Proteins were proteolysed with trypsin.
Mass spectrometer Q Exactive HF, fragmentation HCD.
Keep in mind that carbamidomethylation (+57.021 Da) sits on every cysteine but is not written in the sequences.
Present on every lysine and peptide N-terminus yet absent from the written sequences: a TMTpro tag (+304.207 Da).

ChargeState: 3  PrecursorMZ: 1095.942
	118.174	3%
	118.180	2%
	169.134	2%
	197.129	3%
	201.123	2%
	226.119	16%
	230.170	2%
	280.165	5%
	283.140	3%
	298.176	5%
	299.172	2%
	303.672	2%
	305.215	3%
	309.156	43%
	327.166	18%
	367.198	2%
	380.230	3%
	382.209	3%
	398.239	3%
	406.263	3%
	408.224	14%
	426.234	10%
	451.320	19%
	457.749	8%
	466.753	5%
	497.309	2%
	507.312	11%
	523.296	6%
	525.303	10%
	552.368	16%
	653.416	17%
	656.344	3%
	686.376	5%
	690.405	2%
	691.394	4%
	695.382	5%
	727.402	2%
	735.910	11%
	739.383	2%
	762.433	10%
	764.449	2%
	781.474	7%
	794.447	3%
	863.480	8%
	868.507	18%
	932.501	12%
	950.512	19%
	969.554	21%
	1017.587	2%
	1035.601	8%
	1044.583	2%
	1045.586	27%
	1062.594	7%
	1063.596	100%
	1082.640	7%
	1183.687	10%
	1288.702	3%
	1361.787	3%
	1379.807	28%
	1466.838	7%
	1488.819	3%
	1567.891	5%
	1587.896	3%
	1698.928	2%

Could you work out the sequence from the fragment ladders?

The precursor is at m/z 1095.942, its charge is 3+, and its neutral mass is 3284.804 Da.

y series, read from the C-terminus, starting from water plus a proton (19.018):
y1 451.320: +432.302 = K(+304.21)
y2 552.368: +101.048 = T
y3 653.416: +101.048 = T
y4 781.474: +128.058 = Q
y5 868.507: +87.033 = S
y6 969.554: +101.047 = T
y7 1082.640: +113.086 = L/I
y8 1183.687: +101.047 = T
y10 1379.807: +196.120 = possibly P + V (order not shown)
y11 1466.838: +87.031 = S
y12 1567.891: +101.053 = T
y13 1698.928: +131.037 = M
Final y -> MH+: 1586.88 = unidentified residues

For the b series, read from the N-terminus and start from a proton (1.007):
b1 406.263: +405.256 = T with the terminal +304.21
b2 507.312: +101.049 = T
b4 691.394: +184.082 = possibly P + S (order not shown)
b5 762.433: +71.039 = A
b6 863.480: +101.047 = T
b7 950.512: +87.032 = S
b8 1063.596: +113.084 = L/I
b10 1288.702: +225.106 = possibly P + Q (order not shown)
b12 1488.819: +200.117 = possibly L/I + S, or T + V (order not shown)
b13 1587.896: +99.077 = V

Sequence with mass gaps: TT[gap 184.082]ATSL[gap 225.106][gap 200.117]VMTS[gap 196.120]TLTSQTTK. Each L may be isoleucine.

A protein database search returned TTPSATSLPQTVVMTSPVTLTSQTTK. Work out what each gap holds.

PS accounts for the 184.082 gap (calc. 184.085).
PQ accounts for the 225.106 gap (calc. 225.111).
TV accounts for the 200.117 gap (calc. 200.116).
PV accounts for the 196.120 gap (calc. 196.121).
The whole peptide comes to 3284.803 Da, against 3284.804 measured.

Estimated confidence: high
Explained peaks:
- internal PV-28, 169.134
- internal PV, 197.129
- internal SL, 201.123
- internal PQ, 226.119
- internal SLP-18, 280.165
- internal SLP, 298.176
- intact tag, 305.215
- internal PQT-18, 309.156
- internal PQT, 327.166
- b(1), 406.263
- internal SLPQ, 426.234
- y(1), 451.320
- b(2), 507.312
- internal PQTVV, 525.303
- y(2), 552.368
- y(3), 653.416
- internal PQTVVM, 656.344
- y(10)^2, 690.405
- b(4), 691.394
- b(5), 762.433
- y(4)-17, 764.449
- y(4), 781.474
- b(6), 863.480
- y(5), 868.507
- b(7)-18, 932.501
- b(7), 950.512
- y(6), 969.554
- a(8), 1035.601
- b(8)-18, 1045.586
- b(8), 1063.596
- y(7), 1082.640
- y(8), 1183.687
- b(10), 1288.702
- y(10)-18, 1361.787
- y(10), 1379.807
- y(11), 1466.838
- b(12), 1488.819
- y(12), 1567.891
- b(13), 1587.896
- y(13), 1698.928